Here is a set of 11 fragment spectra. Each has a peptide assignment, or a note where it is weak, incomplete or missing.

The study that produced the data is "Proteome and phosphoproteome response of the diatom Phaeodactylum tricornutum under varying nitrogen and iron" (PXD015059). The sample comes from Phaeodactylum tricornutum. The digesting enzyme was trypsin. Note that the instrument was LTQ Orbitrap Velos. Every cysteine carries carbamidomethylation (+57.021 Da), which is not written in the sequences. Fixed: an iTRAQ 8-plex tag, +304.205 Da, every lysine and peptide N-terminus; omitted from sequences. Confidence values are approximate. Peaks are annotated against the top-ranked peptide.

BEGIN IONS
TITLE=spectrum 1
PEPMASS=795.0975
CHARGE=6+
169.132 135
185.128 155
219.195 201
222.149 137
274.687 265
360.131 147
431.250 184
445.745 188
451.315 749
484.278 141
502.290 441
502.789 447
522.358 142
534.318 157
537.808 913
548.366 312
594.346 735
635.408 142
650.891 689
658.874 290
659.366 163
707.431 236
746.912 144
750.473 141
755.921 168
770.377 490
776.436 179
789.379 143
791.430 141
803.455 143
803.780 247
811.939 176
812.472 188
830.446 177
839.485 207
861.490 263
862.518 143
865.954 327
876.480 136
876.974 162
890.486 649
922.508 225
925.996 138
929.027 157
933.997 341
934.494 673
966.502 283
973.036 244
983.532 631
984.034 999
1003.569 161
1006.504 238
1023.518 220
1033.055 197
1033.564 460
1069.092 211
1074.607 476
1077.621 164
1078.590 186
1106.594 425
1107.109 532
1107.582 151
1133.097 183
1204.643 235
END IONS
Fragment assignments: [(451.315, "y1"), (548.366, "y2"), (274.687, "y2²⁺"), (635.408, "y3"), (861.490, "y5"), (431.250, "y5²⁺"), (876.480, "y13²⁺"), (933.997, "y14²⁺"), (983.532, "y15²⁺"), (1033.055, "y16²⁺"), (534.318, "b3"), (776.436, "b5"), (890.486, "b6"), (1003.569, "b7"), (1074.607, "b8"), (746.912, "y11-NH3²⁺"), (803.455, "y12-NH3²⁺"), (360.131, "int(ACQ)"), (876.974, "y13²⁺ iso1"), (934.494, "y14²⁺ iso1"), (984.034, "y15²⁺ iso1"), (1033.564, "y16²⁺ iso1")]
First choice: ASALENIAILLAGANELEATACQAVVDELQALHAQPESPK selected as M+1 [75%] / ASALENIAILLAGANELEATACQ(deam)AVVDELQALHAQPESPK [5%]

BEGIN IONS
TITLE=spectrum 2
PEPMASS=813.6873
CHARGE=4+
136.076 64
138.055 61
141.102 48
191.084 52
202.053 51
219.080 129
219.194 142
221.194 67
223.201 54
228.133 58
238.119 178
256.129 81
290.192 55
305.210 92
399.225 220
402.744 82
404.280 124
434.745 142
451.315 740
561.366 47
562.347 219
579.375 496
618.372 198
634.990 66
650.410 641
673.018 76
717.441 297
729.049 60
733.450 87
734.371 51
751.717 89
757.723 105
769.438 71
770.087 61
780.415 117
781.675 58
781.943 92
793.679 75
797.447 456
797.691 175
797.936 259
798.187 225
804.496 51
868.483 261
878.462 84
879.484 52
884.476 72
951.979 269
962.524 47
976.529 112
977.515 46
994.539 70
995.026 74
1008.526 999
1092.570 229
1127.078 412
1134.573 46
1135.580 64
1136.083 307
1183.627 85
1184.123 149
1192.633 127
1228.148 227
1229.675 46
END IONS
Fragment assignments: [(451.315, "y1"), (579.375, "y2"), (290.192, "y2²⁺"), (650.410, "y3"), (797.447, "y4"), (399.225, "y4²⁺"), (868.483, "y5"), (434.745, "y5²⁺"), (404.280, "b1"), (618.372, "b3"), (717.441, "b4"), (951.979, "b14²⁺"), (1008.526, "b15²⁺"), (1092.570, "b17²⁺"), (1136.083, "b18²⁺"), (1192.633, "b19²⁺"), (1228.148, "b20²⁺"), (561.366, "y2-H2O"), (562.347, "y2-NH3"), (733.450, "y4-CH4SO"), (780.415, "y4-NH3"), (402.744, "y5-CH4SO²⁺"), (994.539, "y15-NH3²⁺"), (1127.078, "b18-H2O²⁺"), (1183.627, "b19-H2O²⁺"), (1184.123, "b19-NH3²⁺"), (797.691, "precursor-CH4SO⁴⁺"), (191.084, "int(SM-CO)"), (219.080, "int(SM)"), (238.119, "int(PAS-H2O)"), (256.129, "int(PAS)"), (305.210, "whole tag"), (797.936, "precursor-CH4SO⁴⁺ iso1"), (798.187, "precursor-CH4SO⁴⁺ iso2")]
First choice: VVDVPNSMTILHEM(diox)LPASLAM(ox)AQK [45%] / VVDVPNSM(diox)TILHEMLPASLAM(ox)AQK [40%]
Protein: RmlD-like substrate binding domain-containing protein (PHATRDRAFT_23281, B7GAV2)

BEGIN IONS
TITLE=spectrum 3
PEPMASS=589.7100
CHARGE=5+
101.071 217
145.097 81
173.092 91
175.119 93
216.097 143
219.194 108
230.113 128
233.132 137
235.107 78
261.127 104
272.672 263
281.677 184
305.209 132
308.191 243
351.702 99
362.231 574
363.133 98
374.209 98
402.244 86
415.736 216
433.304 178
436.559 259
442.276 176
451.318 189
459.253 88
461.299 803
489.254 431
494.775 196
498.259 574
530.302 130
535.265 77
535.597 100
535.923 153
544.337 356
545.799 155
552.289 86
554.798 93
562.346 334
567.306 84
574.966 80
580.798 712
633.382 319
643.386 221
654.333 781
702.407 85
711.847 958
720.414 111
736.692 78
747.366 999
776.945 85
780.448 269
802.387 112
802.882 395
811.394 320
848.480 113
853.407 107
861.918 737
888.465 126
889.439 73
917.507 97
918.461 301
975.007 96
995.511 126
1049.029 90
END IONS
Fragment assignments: [(175.119, "y1"), (402.244, "y3"), (530.302, "y4"), (643.386, "y5"), (780.448, "y6"), (917.507, "y7"), (459.253, "y7²⁺"), (494.775, "y8²⁺"), (552.289, "y9²⁺"), (580.798, "y10²⁺"), (654.333, "y11²⁺"), (436.559, "y11³⁺"), (711.847, "y12²⁺"), (747.366, "y13²⁺"), (811.394, "y14²⁺"), (861.918, "y15²⁺"), (918.461, "y16²⁺"), (975.007, "y17²⁺"), (362.231, "b1"), (461.299, "b2"), (562.346, "b3"), (633.382, "b4"), (720.414, "b5"), (848.480, "b6"), (995.511, "b7"), (802.387, "y14-H2O²⁺"), (802.882, "y14-NH3²⁺"), (853.407, "y15-NH3²⁺"), (544.337, "b3-H2O"), (702.407, "b5-H2O"), (433.304, "a2"), (145.097, "int(TA-CO)"), (173.092, "int(TA)"), (216.097, "int(SQ)"), (230.113, "int(TQ)"), (233.132, "int(M(ox)L-CO)"), (261.127, "int(M(ox)L)"), (363.133, "int(SQM(ox))"), (374.209, "int(M(ox)LL)"), (101.071, "immonium Q")]
First choice: GVTASQM(ox)LLTQADFGDAHHLQNLR selected as M+1 [99%]
Calculated mass: 2942.4975 Da
Protein: Aspartate/glutamate/uridylate kinase domain-containing protein (PTTT1_LOCUS31644, A0A8J9S9K7)
Residues the ladder does not order: N22-L23

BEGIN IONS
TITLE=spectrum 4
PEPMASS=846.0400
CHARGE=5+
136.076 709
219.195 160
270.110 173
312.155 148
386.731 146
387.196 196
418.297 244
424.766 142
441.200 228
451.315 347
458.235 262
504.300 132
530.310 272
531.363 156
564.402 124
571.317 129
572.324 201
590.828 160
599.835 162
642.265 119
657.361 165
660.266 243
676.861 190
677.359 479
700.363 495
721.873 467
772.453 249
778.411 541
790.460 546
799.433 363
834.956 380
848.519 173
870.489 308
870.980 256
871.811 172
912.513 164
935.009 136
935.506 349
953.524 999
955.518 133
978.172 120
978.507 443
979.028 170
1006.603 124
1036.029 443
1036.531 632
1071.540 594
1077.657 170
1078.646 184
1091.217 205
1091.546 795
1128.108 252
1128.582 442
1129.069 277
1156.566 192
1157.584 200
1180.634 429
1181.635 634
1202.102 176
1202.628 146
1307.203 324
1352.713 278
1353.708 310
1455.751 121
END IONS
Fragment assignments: [(451.315, "y1"), (564.402, "y2"), (599.835, "y7²⁺"), (657.361, "y8²⁺"), (721.873, "y9²⁺"), (778.411, "y10²⁺"), (834.956, "y11²⁺"), (870.489, "y12²⁺"), (935.009, "y13²⁺"), (978.507, "y14²⁺"), (1036.029, "y15²⁺"), (1071.540, "y16²⁺"), (1128.108, "y17²⁺"), (1091.217, "y27³⁺"), (418.297, "b1"), (790.460, "b5"), (953.524, "b6"), (1181.635, "y7-NH3"), (590.828, "y7-H2O²⁺"), (772.453, "b5-H2O"), (935.506, "b6-H2O"), (270.110, "int(PGD)"), (136.076, "immonium Y"), (1036.531, "y15²⁺ iso1"), (1091.546, "y27³⁺ iso1")]
First choice: LLDGSYPGDAGFDPLFLADSQ(deam)ALLEDYRDAEIK selected as M+2 [85%]
Calculated mass: 4223.1412 Da
Protein: Protein fucoxanthin chlorophyll a/c protein (Lhcr10, B7GCV9)
Residues the ladder does not order: L2-S5, P7-F16, Y27-E31

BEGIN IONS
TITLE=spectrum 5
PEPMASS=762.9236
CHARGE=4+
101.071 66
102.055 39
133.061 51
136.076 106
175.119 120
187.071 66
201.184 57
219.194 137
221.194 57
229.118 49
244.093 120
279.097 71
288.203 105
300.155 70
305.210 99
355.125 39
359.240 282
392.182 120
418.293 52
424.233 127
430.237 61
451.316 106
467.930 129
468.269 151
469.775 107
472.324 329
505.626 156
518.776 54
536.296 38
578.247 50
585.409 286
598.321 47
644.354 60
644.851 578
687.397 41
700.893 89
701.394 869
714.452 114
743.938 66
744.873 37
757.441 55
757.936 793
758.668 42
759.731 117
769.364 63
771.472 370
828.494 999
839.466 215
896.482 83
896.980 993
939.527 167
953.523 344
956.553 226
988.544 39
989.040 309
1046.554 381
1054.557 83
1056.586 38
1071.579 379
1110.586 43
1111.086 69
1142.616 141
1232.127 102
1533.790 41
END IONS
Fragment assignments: [(175.119, "y1"), (288.203, "y2"), (359.240, "y3"), (472.324, "y4"), (585.409, "y5"), (714.452, "y6"), (771.472, "y7"), (828.494, "y8"), (956.553, "y9"), (1071.579, "y10"), (536.296, "y10²⁺"), (1142.616, "y11"), (1533.790, "y14"), (769.364, "b4"), (644.851, "b6²⁺"), (701.394, "b7²⁺"), (757.936, "b8²⁺"), (839.466, "b9²⁺"), (896.980, "b10²⁺"), (953.523, "b11²⁺"), (989.040, "b12²⁺"), (1046.554, "b13²⁺"), (1110.586, "b14²⁺"), (1232.127, "b17²⁺"), (939.527, "y9-NH3"), (469.775, "y9-H2O²⁺"), (1054.557, "y10-NH3"), (187.071, "int(GE)"), (229.118, "int(DL)"), (244.093, "int(DQ)"), (279.097, "int(YD)"), (300.155, "int(DLA)"), (392.182, "int(IYD)"), (101.071, "immonium Q"), (102.055, "immonium E"), (136.076, "immonium Y"), (305.210, "whole tag"), (1111.086, "b14²⁺ iso1")]
First choice: YGEDSKLIYDLADQGGELLALR selected as M+1 [99%]
Calculated mass: 3046.6436 Da
Protein: Histidine--tRNA ligase, cytoplasmic (PTTT1_LOCUS33023, A0A8J9T006)
Residues the ladder does not order: Y1-D4, S5-K6

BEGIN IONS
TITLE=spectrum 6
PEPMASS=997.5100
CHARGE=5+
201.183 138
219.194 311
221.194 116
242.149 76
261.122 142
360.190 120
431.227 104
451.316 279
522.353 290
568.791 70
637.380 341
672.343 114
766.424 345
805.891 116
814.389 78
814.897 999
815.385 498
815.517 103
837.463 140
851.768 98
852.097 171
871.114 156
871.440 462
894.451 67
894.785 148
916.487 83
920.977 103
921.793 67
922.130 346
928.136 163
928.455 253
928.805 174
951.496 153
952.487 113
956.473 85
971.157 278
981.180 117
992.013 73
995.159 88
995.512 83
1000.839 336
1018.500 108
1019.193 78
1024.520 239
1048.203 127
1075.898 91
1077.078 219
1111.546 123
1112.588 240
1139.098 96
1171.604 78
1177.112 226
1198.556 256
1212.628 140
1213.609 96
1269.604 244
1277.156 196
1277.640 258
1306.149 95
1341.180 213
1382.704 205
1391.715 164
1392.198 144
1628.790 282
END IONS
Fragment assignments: [(451.316, "y1"), (522.353, "y2"), (637.380, "y3"), (766.424, "y4"), (837.463, "y5"), (951.496, "y6"), (1111.546, "y7"), (1198.556, "y8"), (1269.604, "y9"), (1628.790, "y12"), (814.897, "y12²⁺"), (871.440, "y13²⁺"), (920.977, "y14²⁺"), (992.013, "y16²⁺"), (1077.078, "b13²⁺"), (1112.588, "b14²⁺"), (1177.112, "b15²⁺"), (1212.628, "b16²⁺"), (1277.156, "b17²⁺"), (1341.180, "b19²⁺"), (1391.715, "b20²⁺"), (805.891, "y12-H2O²⁺"), (1382.704, "b20-H2O²⁺"), (242.149, "int(AAV)"), (261.122, "int(PY)"), (360.190, "int(PYV)"), (431.227, "int(PYVA)")]
First choice: YAYIIENDGFTEKAEAEGATFAAAVLPYVASCNAEDAK selected as M+1 [99%]
Calculated mass: 4981.5100 Da
Protein: Iron starvation induced protein (ISIP2A, B7FYL2)
Residues the ladder does not order: Y1-K13, G18-A19, F21-A22, P27-V29

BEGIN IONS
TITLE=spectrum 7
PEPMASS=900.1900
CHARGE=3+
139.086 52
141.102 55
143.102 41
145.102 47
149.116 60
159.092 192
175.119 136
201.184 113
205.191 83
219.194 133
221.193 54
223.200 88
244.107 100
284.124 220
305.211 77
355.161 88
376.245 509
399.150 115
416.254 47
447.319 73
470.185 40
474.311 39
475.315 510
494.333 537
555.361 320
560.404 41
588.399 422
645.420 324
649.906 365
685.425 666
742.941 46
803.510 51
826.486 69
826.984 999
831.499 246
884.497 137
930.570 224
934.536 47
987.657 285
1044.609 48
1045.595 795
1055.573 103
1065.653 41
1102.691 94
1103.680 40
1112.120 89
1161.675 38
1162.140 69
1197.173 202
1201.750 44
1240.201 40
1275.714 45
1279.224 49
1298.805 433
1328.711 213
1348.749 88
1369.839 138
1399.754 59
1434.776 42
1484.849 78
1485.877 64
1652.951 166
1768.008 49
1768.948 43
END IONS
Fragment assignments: [(175.119, "y1"), (555.361, "y5"), (987.657, "y6"), (494.333, "y6²⁺"), (1102.691, "y7"), (1201.750, "y8"), (1298.805, "y9"), (649.906, "y9²⁺"), (1369.839, "y10"), (685.425, "y10²⁺"), (1484.849, "y11"), (742.941, "y11²⁺"), (1652.951, "y13"), (826.984, "y13²⁺"), (1768.008, "y14"), (884.497, "y14²⁺"), (1055.573, "y17²⁺"), (1112.120, "y18²⁺"), (376.245, "b1"), (475.315, "b2"), (588.399, "b3"), (645.420, "b4"), (831.499, "b5"), (930.570, "b6"), (1045.595, "b7"), (1328.711, "b10"), (1399.754, "b11"), (1197.173, "b18-NH3²⁺"), (447.319, "a2"), (560.404, "a3"), (803.510, "a5"), (244.107, "int(GW)"), (284.124, "int(DPA)"), (355.161, "int(PADA)"), (399.150, "int(DPAD)"), (159.092, "immonium W"), (305.211, "whole tag")]
First choice: AVIGWVDPADAPVDKPGLLR selected as M+1 [99%]
Calculated mass: 2696.5475 Da
Protein: Uncharacterized protein (PTTT1_LOCUS39300, A0A8J9SEX7)
Residues the ladder does not order: P8-A9, P16-L19

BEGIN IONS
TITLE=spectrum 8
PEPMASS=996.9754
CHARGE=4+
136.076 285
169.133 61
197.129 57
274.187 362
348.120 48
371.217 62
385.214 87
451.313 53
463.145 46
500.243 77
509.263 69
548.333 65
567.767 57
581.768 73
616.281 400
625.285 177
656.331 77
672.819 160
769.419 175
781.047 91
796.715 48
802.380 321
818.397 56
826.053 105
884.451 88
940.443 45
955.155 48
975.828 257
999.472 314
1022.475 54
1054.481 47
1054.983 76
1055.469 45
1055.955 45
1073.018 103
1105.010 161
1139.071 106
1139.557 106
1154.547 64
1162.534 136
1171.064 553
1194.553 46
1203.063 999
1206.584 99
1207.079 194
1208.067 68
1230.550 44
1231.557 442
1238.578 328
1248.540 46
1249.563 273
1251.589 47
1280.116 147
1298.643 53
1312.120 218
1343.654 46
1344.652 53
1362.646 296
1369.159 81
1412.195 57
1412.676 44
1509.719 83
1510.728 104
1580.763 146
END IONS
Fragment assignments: [(274.187, "y2"), (818.397, "y13²⁺"), (940.443, "y15²⁺"), (1054.481, "y17²⁺"), (1105.010, "y18²⁺"), (1154.547, "y19²⁺"), (1203.063, "y20²⁺"), (802.380, "y20³⁺"), (1238.578, "y21²⁺"), (826.053, "y21³⁺"), (1312.120, "y22²⁺"), (1412.195, "y24²⁺"), (509.263, "b2"), (656.331, "b3"), (769.419, "b4"), (884.451, "b5"), (999.472, "b6"), (1162.534, "b7"), (1249.563, "b8"), (1362.646, "b9"), (1509.719, "b10"), (1580.763, "b11"), (1194.553, "y20-NH3²⁺"), (1231.557, "b8-H2O"), (1344.652, "b9-H2O"), (169.133, "int(PV-CO)"), (197.129, "int(PV)"), (136.076, "immonium Y"), (1054.983, "y17²⁺ iso1"), (1510.728, "b10 iso1")]
First choice: GM(ox)FIDDYSLFAPVTDLEDIHMTAYM(diox)NRPDVR [45%] / GM(ox)FIDDYSLFAPVTDLEDIHM(diox)TAYMNRPDVR [40%]

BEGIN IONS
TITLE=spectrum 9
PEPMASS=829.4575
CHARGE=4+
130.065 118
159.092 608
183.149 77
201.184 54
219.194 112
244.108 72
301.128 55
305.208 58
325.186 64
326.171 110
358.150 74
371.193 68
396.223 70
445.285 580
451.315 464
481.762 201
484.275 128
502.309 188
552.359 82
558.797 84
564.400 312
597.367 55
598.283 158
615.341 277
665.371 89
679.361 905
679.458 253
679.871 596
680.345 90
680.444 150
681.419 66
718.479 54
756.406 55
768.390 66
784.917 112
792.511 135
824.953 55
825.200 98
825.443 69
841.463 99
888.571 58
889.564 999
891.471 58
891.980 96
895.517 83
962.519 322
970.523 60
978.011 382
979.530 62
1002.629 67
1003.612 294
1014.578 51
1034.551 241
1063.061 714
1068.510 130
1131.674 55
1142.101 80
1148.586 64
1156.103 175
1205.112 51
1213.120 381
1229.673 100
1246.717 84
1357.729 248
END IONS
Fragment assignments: [(451.315, "y1"), (564.400, "y2"), (792.511, "y4"), (889.564, "y5"), (445.285, "y5²⁺"), (1003.612, "y6"), (502.309, "y6²⁺"), (1246.717, "y8"), (891.471, "b5"), (962.519, "b6"), (481.762, "b6²⁺"), (558.797, "b8²⁺"), (1229.673, "b9"), (615.341, "b9²⁺"), (1357.729, "b10"), (679.361, "b10²⁺"), (756.406, "b12²⁺"), (784.917, "b13²⁺"), (841.463, "b14²⁺"), (891.980, "b15²⁺"), (978.011, "b17²⁺"), (1034.551, "b18²⁺"), (1063.061, "b19²⁺"), (1156.103, "b20²⁺"), (1213.120, "b21²⁺"), (970.523, "y16-NH3²⁺"), (824.953, "precursor-NH3⁴⁺"), (244.108, "int(GW)"), (301.128, "int(WN)"), (325.186, "int(NPL)"), (326.171, "int(PLD)"), (358.150, "int(GWN)"), (396.223, "int(PGLQ)"), (159.092, "immonium W"), (825.200, "precursor-NH3⁴⁺ iso1")]
First choice: RDESVAPGLQPGGLTGDLGWNPLDIK selected as M+1 [99%]
Calculated mass: 3312.7928 Da
Protein: Uncharacterized protein (PTTT1_LOCUS32895, A0A8J9X8U2)
Residues the ladder does not order: R1-V5, P7-G8, P11-G12, G16-D17, L23-D24

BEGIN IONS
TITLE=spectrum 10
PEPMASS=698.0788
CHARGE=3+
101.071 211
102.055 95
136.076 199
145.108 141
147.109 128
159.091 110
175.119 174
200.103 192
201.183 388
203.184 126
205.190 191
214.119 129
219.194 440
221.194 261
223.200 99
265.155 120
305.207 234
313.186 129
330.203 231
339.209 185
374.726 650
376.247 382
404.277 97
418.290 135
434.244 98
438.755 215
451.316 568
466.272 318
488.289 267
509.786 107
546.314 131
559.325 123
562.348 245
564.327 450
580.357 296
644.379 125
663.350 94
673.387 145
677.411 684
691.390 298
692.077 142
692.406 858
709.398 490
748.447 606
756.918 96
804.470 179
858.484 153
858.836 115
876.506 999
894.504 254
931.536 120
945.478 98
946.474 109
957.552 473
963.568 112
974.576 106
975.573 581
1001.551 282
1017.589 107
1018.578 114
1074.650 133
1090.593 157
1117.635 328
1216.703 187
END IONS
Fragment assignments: [(451.316, "y1"), (580.357, "y2"), (709.398, "y3"), (509.786, "y6²⁺"), (1117.635, "y7"), (559.325, "y7²⁺"), (1216.703, "y8"), (376.247, "b1"), (564.327, "b3"), (677.411, "b4"), (748.447, "b5"), (876.506, "b6"), (975.573, "b7"), (1074.650, "b8"), (562.348, "y2-H2O"), (691.390, "y3-H2O"), (804.470, "y4-H2O"), (546.314, "b3-H2O"), (200.103, "int(AQ)"), (313.186, "int(IAQ)"), (101.071, "immonium Q"), (102.055, "immonium E")]
First choice: ASTIAQVVN(-nh3)VLEEK [65%]

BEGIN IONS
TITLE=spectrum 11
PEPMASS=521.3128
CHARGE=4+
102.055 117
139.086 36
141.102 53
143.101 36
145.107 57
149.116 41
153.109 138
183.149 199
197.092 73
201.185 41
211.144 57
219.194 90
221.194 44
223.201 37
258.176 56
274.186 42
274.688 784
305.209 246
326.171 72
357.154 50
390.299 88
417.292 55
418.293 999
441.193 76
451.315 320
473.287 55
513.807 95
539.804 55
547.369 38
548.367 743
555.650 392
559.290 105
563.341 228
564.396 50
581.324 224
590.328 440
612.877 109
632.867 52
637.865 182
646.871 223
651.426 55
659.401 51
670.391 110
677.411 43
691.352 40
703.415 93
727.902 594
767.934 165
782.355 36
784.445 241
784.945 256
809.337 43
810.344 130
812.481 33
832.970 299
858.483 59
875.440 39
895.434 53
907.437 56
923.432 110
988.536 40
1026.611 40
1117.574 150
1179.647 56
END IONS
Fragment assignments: [(451.315, "y1"), (548.367, "y2"), (274.688, "y2²⁺"), (812.481, "y4"), (1026.611, "y6"), (513.807, "y6²⁺"), (563.341, "y7²⁺"), (612.877, "y8²⁺"), (670.391, "y9²⁺"), (727.902, "y10²⁺"), (784.445, "y11²⁺"), (832.970, "y12²⁺"), (418.293, "b1"), (858.483, "b5"), (390.299, "a1"), (183.149, "int(PL-CO)"), (211.144, "int(PL)"), (326.171, "int(PLD)"), (441.193, "int(PLDD)"), (305.209, "whole tag"), (784.945, "y11²⁺ iso1")]
First choice: IPLDDVVTILEPK with a sodium ion in place of a proton (+21.982 Da) (unlocalised) [90%]
Protein: 40S ribosomal protein S3 (PTTT1_LOCUS48899, A0A8J9X6S6)